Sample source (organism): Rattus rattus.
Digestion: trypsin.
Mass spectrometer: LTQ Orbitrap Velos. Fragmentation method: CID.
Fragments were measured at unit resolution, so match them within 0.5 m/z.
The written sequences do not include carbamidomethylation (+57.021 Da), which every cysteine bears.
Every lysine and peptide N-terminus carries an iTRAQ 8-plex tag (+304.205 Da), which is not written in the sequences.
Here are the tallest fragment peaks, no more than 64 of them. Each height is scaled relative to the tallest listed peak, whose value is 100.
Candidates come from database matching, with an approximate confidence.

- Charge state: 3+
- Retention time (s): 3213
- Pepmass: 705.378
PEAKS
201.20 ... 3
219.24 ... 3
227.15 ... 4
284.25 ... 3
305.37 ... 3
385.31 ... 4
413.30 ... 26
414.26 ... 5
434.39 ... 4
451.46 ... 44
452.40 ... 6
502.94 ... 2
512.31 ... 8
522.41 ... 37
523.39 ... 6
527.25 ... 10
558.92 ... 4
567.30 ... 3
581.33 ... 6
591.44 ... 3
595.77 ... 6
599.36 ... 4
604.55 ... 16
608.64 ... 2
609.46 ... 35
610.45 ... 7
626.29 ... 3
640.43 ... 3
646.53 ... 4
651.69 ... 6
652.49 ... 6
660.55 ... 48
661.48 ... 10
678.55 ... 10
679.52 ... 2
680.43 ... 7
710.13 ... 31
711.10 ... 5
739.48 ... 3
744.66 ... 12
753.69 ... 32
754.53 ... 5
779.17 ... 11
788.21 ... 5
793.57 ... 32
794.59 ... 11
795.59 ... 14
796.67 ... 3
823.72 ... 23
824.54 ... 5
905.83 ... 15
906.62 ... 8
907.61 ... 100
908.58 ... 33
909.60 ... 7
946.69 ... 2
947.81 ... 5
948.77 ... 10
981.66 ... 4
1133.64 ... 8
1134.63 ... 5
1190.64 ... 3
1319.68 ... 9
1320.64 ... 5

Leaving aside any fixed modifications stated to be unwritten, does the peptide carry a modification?
Yes: oxidation on M2.

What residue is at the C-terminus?
Lysine [K].

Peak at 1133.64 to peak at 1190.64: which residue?
Observed difference: 57.00. Matching residue: glycine (G). Residue mass: 57.02.

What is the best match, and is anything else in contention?
EM[Oxidation]VLNPEGEVSSAK
Assignment confidence: very high, 99%
Also possible: -

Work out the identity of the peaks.
451.46: y1 | 522.41: y2 | 609.46: y3 | 305.37: y3²⁺ | 795.59: y5 | 981.66: y7 | 604.55: y9²⁺ | 581.33: b2 | 680.43: b3 | 793.57: b4 | 907.61: b5 | 1133.64: b7 | 567.30: b7²⁺ | 1190.64: b8 | 1319.68: b9 | 660.55: b9²⁺ | 710.13: b10²⁺ | 753.69: b11²⁺ | 591.44: y3-H2O | 678.55: y4-H2O | 744.66: b11-H2O²⁺ | 823.72: b13-H2O²⁺ | 452.40: y1+i | 523.39: y2+i | 610.45: y3+i | 794.59: b4+i | 796.67: y5+i | 908.58: b5+i | 1134.63: b7+i | 1320.64: b9+i